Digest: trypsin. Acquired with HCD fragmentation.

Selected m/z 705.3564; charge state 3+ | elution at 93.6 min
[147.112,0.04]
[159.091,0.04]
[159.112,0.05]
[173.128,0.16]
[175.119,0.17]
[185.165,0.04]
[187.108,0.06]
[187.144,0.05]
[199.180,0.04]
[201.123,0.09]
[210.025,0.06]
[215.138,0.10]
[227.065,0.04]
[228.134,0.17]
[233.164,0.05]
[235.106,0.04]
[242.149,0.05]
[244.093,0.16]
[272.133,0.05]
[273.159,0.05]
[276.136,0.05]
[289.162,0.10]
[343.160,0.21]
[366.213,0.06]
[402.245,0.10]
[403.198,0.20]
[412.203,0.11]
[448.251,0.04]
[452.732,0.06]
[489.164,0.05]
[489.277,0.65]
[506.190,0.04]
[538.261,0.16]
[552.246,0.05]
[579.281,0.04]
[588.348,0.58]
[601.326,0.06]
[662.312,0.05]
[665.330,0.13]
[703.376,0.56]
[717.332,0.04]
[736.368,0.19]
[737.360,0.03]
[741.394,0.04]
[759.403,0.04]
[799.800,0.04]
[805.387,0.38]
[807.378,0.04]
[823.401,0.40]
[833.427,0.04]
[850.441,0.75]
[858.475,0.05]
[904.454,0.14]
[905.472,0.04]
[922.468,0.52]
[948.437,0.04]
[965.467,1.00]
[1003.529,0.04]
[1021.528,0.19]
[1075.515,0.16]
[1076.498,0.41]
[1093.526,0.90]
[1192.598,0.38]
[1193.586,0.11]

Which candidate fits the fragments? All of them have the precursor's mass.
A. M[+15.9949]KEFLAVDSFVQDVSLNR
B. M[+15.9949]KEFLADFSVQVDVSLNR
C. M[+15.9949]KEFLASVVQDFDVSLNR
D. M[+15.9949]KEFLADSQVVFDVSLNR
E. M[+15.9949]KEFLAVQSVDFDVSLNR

C
The b and y ion matches total 10 for A, 10 for B, 18 for C, 11 for D and 12 for E.

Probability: 0.99
Fragment annotation: 175.119 y1, 289.162 y2, 402.245 y3, 489.277 y4, 588.348 y5, 703.376 y6, 850.441 y7, 965.467 y8, 1093.526 y9, 1192.598 y10, 276.136 b2, 552.246 b4, 665.330 b5, 736.368 b6, 823.401 b7, 412.203 b7^2+, 922.468 b8, 1021.528 b9, 272.133 y2-NH3, 948.437 y8-NH3, 1075.515 y9-H2O, 1076.498 y9-NH3, 538.261 y9-H2O^2+, 759.403 b7-CH4SO, 805.387 b7-H2O, 403.198 b7-H2O^2+, 858.475 b8-CH4SO, 904.454 b8-H2O, 452.732 b8-H2O^2+, 1003.529 b9-H2O, 159.112 int SV-CO, 173.128 int SL-CO, 187.108 int SV, 201.123 int SL, 228.134 int VQ, 244.093 int QD, 343.160 int VQD, 506.190 int QDFD